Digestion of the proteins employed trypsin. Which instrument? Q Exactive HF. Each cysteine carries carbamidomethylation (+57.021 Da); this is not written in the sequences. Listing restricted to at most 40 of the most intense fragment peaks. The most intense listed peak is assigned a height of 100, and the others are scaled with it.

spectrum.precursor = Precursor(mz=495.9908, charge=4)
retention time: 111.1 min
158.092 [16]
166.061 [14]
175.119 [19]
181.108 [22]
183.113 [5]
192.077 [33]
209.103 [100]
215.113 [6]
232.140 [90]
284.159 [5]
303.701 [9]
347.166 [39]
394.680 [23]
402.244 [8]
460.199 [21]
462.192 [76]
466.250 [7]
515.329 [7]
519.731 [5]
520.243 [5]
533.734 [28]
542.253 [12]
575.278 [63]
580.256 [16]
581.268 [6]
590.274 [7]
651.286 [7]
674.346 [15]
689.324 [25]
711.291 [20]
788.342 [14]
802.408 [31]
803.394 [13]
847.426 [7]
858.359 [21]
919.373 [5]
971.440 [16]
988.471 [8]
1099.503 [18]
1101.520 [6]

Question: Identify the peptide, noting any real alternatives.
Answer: AHPDVMHMFLQVLDDGR
Estimated confidence: secure
Next best: none in contention

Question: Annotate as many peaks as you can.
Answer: 175.119 is y1, 232.140 is y2, 347.166 is y3, 462.192 is y4, 575.278 is y5, 674.346 is y6, 802.408 is y7, 209.103 is b2, 651.286 is b6, 788.342 is b7, 394.680 is b7²⁺, 460.199 is b8²⁺, 533.734 is b9²⁺, 590.274 is b10²⁺, 158.092 is y1-NH3, 215.113 is y2-NH3, 581.268 is b10-H2O²⁺, 181.108 is a2, 580.256 is internal PDVMH, 711.291 is internal PDVMHM

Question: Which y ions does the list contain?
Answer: y1, y2, y3, y4, y5, y6 and y7.

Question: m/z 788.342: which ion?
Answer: The ion observed at m/z 788.342 is b7. It represents the first 7 residues (AHPDVMH), charge 1+.